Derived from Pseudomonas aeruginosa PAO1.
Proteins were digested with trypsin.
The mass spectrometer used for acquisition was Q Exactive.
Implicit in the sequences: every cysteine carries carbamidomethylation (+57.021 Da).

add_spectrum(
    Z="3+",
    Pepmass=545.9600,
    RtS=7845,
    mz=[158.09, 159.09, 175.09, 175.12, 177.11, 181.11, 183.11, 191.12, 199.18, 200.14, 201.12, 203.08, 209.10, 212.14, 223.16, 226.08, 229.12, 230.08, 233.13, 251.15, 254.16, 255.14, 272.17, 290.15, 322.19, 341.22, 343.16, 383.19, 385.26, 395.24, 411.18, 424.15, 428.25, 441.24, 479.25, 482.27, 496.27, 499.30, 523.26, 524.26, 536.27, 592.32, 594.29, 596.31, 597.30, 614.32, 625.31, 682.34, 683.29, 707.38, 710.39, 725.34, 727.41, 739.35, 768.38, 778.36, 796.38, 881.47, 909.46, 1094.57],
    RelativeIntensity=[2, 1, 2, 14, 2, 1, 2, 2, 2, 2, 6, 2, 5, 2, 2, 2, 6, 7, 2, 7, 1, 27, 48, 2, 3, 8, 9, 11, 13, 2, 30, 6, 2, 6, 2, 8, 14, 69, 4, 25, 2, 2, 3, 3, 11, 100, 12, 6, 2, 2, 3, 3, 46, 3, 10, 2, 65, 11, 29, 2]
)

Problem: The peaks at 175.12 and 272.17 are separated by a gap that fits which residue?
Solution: They sit 97.05 apart, and that matches proline (P) (residue mass 97.05).

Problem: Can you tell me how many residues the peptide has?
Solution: It has 16 residues.

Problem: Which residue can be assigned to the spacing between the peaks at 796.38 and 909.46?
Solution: Observed difference: 113.08. Matching residue: leucine or isoleucine (L/I). Residue mass: 113.08.

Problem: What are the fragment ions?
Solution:
y1-NH3 158.09
a2 175.09
y1 175.12
AH-CO internal 181.11
LD-CO internal 201.12
b2 203.08
AH internal 209.10
HI-CO internal 223.16
LD internal 229.12
DN internal 230.08
HI internal 251.15
y2-H2O 254.16
y2-NH3 255.14
y2 272.17
AHI internal 322.19
GGLL internal 341.22
LDN internal 343.16
a4 383.19
y3 385.26
b4 411.18
y4-NH3 482.27
a5 496.27
y4 499.30
b5 524.26
y5-NH3 597.30
y5 614.32
b6 625.31
b7 682.34
y6-NH3 710.39
y6 727.41
b8 739.35
a9 768.38
b9-H2O 778.36
b9 796.38
a10 881.47
b10 909.46

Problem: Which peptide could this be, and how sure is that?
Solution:
* AMAHITGGGLLDNIPR (confident, 99%)

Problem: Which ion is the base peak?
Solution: It is y5 at m/z 614.32: the last 5 residues (DNIPR), charge 1+.